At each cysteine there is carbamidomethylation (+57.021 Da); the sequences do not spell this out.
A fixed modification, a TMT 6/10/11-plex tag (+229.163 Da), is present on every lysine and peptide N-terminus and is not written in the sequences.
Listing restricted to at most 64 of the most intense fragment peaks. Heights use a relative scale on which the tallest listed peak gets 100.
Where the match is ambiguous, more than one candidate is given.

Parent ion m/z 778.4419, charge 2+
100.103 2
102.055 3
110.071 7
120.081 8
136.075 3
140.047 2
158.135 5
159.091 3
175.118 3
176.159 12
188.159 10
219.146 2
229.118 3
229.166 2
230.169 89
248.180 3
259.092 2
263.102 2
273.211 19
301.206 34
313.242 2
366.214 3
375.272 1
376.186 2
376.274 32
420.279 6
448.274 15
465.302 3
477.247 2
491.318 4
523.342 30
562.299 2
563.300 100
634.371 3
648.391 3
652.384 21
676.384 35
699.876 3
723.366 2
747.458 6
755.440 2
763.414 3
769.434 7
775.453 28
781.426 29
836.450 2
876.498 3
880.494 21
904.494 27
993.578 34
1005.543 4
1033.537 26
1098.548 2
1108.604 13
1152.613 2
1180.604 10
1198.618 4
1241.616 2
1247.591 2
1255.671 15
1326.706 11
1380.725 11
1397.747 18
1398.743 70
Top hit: AFDLVEEFK
Reliability: 0.99
Other possibilities: none
Elemental formula: C68[13C]8H116N12[15N]2O20
Theoretical neutral mass: 1554.8699 Da
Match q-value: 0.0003
Protein match: Nicalin (NEMVEDRAFT_v1g191831, A7SNU3)
Location: 330-338
Taxon: Nematostella vectensis
Neutral mass: 1554.869 Da
Peak identities:
mz,ion
102.055,imm. E
120.081,imm. F
229.118,int DL
230.169,tag ion
259.092,int EE
263.102,int FD
273.211,a1
301.206,b1
376.186,int FDL
376.274,y1
420.279,a2
448.274,b2
523.342,y2
563.300,b3
634.371,y3-H2O
648.391,a4
652.384,y3
676.384,b4
747.458,a5
763.414,y4-H2O
769.434,precursor-H2O++
775.453,b5
781.426,y4
876.498,a6
880.494,y5
904.494,b6
993.578,y6
1005.543,a7
1033.537,b7
1108.604,y7
1152.613,a8
1180.604,b8
1255.671,y8

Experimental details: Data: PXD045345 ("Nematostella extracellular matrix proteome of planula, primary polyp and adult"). Organism of origin: Nematostella vectensis. Sample conditions: material: decellularized mesoglea (extracellular matrix). Protease used: trypsin. Note that the instrument was Q Exactive.